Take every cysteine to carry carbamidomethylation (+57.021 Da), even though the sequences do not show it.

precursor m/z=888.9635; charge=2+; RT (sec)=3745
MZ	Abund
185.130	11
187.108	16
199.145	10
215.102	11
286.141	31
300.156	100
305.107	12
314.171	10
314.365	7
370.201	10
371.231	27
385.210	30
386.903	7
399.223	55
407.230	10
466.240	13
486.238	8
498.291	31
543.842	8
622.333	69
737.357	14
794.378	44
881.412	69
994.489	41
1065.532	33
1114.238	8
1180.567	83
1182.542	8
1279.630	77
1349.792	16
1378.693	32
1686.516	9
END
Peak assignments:
185.13 b2
187.11 internal DV-CO
199.15 internal VV
215.10 internal DV
286.14 internal ADV
300.16 b3
314.17 internal DVV
371.23 a4
385.21 internal ADVV
399.22 b4
466.24 y4
498.29 b5
622.33 y6
737.36 y7
794.38 y8
881.41 y9
994.49 y10
1065.53 y11
1180.57 y12
1279.63 y13
1378.69 y14
Top candidate: LADVVVDALSGN[Deamidated]GVYAGR (prob. 99%)
Mods: deamidation on N12; Formula: C77H125N21O27; Mass error: +4.0 ppm; Share of listed intensity explained: 89%; Organism: Sordaria macrospora; Observed mass: 1775.912 Da

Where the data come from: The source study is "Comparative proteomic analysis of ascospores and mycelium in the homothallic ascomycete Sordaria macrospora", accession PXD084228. Source species: Sordaria macrospora. The peptides come from proteins digested with trypsin. Acquisition: HCD on Q Exactive HF.